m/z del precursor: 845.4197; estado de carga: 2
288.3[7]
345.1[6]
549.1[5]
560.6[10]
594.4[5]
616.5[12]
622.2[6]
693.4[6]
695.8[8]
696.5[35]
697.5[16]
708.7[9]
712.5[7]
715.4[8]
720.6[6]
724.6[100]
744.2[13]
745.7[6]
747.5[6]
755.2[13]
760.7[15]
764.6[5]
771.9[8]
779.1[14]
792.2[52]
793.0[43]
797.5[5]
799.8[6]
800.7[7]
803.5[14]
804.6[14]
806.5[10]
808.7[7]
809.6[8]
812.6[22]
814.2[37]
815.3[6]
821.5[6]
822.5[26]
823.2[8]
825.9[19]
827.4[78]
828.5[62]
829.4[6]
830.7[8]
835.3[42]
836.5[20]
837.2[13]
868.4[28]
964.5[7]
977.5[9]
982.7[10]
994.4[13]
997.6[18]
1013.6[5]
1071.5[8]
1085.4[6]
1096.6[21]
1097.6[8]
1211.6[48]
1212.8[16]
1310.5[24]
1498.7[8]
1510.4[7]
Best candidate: NQHVN(deam)VQ(deam)GDHASIIR
Estimated probability: 99%
Other possibilities: none
Mods: deamidation on N5 and deamidation on Q7
Chemical formula: C70H112N24O25
Species: Serendipita vermifera
Neutral mass: 1688.825 Da
Residues whose order the peaks leave open: N1-Q2, G8-D9, H10-I13, I14-R15
Peak identities: y2+ = 288.3, y10++ = 549.1, b5+ = 594.4, b6+ = 693.4, y6+ = 696.5, y6+ iso1 = 697.5, y13-H2O++ = 715.4, y13++ = 724.6, b7+ = 822.5, y8+ = 868.4, b9-NH3+ = 977.5, b9+ = 994.4, y9+ = 997.6, y10+ = 1096.6, y10+ iso1 = 1097.6, y11+ = 1211.6, y11+ iso1 = 1212.8, y12+ = 1310.5, b14-NH3+ = 1498.7

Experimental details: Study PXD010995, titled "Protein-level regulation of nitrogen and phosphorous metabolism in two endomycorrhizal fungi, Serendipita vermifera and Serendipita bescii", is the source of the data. Source species: Serendipita vermifera MAFF 305830. Cleaved with trypsin. The fragment scans are low resolution (about ±0.5 m/z).